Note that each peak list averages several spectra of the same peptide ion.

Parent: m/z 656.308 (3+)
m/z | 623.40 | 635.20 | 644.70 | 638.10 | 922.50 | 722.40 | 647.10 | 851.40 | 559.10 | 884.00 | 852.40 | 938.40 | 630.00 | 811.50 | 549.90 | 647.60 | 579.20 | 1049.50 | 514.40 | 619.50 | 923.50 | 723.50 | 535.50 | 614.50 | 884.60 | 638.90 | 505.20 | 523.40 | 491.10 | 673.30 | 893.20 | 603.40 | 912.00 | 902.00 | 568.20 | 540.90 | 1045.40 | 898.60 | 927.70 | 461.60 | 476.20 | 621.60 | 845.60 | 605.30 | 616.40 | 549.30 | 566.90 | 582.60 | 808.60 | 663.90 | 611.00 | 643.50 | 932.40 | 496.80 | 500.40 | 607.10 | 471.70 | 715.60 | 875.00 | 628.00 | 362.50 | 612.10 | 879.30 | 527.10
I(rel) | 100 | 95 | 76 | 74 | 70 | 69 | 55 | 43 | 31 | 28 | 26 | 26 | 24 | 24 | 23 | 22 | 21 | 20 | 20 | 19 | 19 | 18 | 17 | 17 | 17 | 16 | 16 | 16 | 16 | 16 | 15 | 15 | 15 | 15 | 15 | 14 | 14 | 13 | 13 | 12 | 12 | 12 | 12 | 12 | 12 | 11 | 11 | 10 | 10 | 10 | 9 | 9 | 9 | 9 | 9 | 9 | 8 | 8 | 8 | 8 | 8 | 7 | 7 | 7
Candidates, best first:
  LSSIHGSESM[Oxidation]AEVM[Oxidation]ESIK | 99%
Modifications: oxidation on M10 and oxidation on M14
Calculated mass: 1965.9023 Da
From protein: Uncharacterized protein C211.03 (SPBC211.03c, Q9P7R8)
Protein positions: 1374-1391
Order taken from the database: S3-H5, G6-S7, V13-M14, E15-K18
Assigned peaks:
476.20 y4
523.40 b10 2+
527.10 y9-NH3 2+
535.50 y9 2+
559.10 b11 2+
605.30 y5-H2O
623.40 y5 or b12 2+
643.50 y11 2+
715.60 y13 2+
722.40 y6
723.50 y6 iso1
811.50 b8
851.40 y7
852.40 y7 iso1
884.00 y16 2+
898.60 b9
922.50 y8
923.50 y8 iso1
927.70 y17 2+
1045.40 b10

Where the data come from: The biological material was derived from Schizosaccharomyces pombe. Ions fragmented via CID. Low-resolution MS/MS; allow 0.5 m/z on fragment masses.